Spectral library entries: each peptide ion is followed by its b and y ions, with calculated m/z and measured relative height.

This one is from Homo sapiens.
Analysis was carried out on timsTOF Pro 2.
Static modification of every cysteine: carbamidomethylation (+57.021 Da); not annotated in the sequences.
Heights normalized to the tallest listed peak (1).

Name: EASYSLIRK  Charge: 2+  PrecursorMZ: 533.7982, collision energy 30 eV
201.087 : 0.49 "b2"
288.119 : 0.07 "b3"
303.214 : 0.22 "y2"
416.298 : 0.38 "y3"
529.382 : 0.29 "y4"
616.414 : 1.00 "y5"
779.477 : 0.32 "y6"
866.509 : 0.87 "y7"
920.484 : 0.12 "b8"
937.547 : 0.06 "y8"

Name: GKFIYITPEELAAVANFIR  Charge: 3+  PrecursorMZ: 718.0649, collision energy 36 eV
333.192 : 0.48 "b3"
360.214 : 0.17 "y6²⁺"
435.271 : 0.42 "y3"
446.276 : 0.09 "b4"
525.287 : 0.19 "b9²⁺"
549.314 : 0.62 "y4"
589.808 : 0.36 "b10²⁺"
609.340 : 0.24 "b5"
616.835 : 0.07 "y11²⁺"
620.352 : 0.42 "y5"
646.350 : 0.08 "b11²⁺"
681.869 : 0.26 "b12²⁺"
715.886 : 0.13 "y13²⁺"
719.420 : 1.00 "y6"
722.424 : 0.50 "b6"
790.457 : 0.78 "y7"
823.471 : 0.30 "b7"
861.494 : 0.43 "y8"
974.578 : 0.38 "y9"
1049.567 : 0.07 "b9"
1103.621 : 0.15 "y10"
1178.609 : 0.16 "b10"
1232.663 : 0.07 "y11"
1291.693 : 0.08 "b11"
1433.767 : 0.08 "b13"

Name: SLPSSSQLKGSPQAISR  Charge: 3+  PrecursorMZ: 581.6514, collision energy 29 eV
336.195 : 0.99 "y6²⁺"
375.235 : 0.70 "y3"
446.272 : 0.25 "y4"
472.270 : 0.30 "y9²⁺"
528.812 : 0.39 "y10²⁺"
559.272 : 0.36 "b6"
574.331 : 0.45 "y5"
636.357 : 0.99 "y12²⁺"
671.383 : 0.74 "y6"
679.873 : 0.73 "y13²⁺"
723.389 : 0.61 "y14²⁺"
758.416 : 0.72 "y7"
771.915 : 0.61 "y15²⁺"
815.437 : 1.00 "y8"
943.532 : 0.34 "y9"
1056.616 : 0.13 "y10"
1072.563 : 0.39 "b11"
1271.707 : 0.25 "y12"

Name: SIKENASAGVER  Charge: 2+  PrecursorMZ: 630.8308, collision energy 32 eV
304.162 : 0.82 "y2"
458.261 : 0.58 "b4"
460.251 : 0.23 "y4"
531.289 : 0.60 "y5"
572.304 : 0.68 "b5"
618.321 : 0.70 "y6"
643.341 : 0.87 "b6"
689.358 : 0.13 "y7"
803.401 : 1.00 "y8"
932.443 : 0.61 "y9"
1060.538 : 0.12 "y10"